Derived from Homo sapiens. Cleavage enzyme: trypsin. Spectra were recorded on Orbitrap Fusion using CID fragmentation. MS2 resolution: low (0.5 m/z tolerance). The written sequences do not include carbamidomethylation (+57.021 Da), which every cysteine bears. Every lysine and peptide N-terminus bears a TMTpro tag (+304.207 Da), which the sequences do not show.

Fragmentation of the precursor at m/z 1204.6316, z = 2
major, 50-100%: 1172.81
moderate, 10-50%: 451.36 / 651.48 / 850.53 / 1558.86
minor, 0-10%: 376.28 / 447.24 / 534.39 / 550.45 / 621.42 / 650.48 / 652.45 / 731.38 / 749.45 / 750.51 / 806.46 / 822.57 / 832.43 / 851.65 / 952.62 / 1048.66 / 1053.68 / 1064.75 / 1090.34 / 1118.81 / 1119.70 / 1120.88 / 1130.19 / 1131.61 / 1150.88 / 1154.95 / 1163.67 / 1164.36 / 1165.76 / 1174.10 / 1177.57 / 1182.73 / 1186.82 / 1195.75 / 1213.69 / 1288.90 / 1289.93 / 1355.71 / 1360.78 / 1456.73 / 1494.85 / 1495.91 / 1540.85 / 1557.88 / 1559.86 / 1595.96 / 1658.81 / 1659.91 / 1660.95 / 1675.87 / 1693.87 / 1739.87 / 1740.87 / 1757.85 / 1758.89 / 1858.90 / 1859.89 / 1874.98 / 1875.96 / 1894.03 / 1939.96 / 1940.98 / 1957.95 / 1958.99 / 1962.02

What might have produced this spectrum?
AASSQTPTM[Oxidation]CTTTVTVK
Assignment confidence: 0.99
Not ruled out: n/a

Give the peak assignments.
b1 (376.28); y1 (451.36); b3 (534.39); y2 (550.45); b4 (621.42); y3 (651.48); y3+i (652.45); b5 (749.45); y4 (750.51); b6-H2O (832.43); b6 (850.53); y6 (952.62); b8 (1048.66); y7 (1053.68); y8 (1213.69); b10 (1355.71); b11 (1456.73); b12 (1557.88); y11 (1558.86); y11+i (1559.86); b13 (1658.81); y12 (1659.91); y12+i (1660.95); b14-H2O (1739.87); b14 (1757.85); b14+i (1758.89); b15 (1858.90); b15+i (1859.89); b16-H2O (1939.96); b16 (1957.95); b16+i (1958.99)

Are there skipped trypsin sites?
Zero missed sites.

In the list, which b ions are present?
b1, b3, b4, b5, b6, b8, b10, b11, b12, b13, b14, b15 and b16.

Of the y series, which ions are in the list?
y1, y2, y3, y4, y6, y7, y8, y11 and y12.